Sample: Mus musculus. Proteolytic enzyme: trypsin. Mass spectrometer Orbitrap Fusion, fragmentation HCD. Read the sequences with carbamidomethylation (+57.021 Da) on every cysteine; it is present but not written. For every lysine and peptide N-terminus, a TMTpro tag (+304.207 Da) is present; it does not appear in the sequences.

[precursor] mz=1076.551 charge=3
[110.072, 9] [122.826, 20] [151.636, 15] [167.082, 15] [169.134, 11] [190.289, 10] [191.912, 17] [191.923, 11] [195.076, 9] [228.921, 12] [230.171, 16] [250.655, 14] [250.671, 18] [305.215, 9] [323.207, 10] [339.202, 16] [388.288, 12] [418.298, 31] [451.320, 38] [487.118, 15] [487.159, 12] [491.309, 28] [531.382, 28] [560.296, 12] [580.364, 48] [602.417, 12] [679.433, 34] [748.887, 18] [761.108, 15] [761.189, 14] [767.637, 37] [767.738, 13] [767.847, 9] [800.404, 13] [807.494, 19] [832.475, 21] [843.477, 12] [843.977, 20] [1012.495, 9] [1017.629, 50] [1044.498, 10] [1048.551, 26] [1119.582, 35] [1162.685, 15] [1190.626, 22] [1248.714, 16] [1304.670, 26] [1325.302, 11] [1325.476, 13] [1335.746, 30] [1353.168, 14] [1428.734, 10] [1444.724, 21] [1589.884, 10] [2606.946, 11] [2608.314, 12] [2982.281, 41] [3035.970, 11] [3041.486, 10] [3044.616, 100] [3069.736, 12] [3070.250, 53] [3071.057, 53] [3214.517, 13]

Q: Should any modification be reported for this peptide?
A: Yes. To report: phosphorylation on S12.

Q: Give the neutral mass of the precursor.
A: A neutral mass of 3226.631 Da follows from (m/z − 1.00728) × 3.

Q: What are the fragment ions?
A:
| m/z | ion |
|---|---|
| 451.320 | y1 |
| 580.364 | y2 |
| 679.433 | y3 |
| 807.494 | y4 |
| 1017.629 | y6 |
| 1248.714 | y9 |
| 1335.746 | y10 |
| 843.477 | y14²⁺ |
| 418.298 | b1 |
| 531.382 | b2 |
| 602.417 | b3 |
| 832.475 | b5 |
| 1048.551 | b7 |
| 1119.582 | b8 |
| 1190.626 | b9 |
| 1304.670 | b10 |
| 1444.724 | b12-H3PO4 |
| 339.202 | internal PLQ |
| 305.215 | intact tag |
| 843.977 | y14²⁺ M+1 |

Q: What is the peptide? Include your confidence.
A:
#1 IIADDSEAANAS[+79.9663]PGPVSSGSPLQVEK (confident, 99%)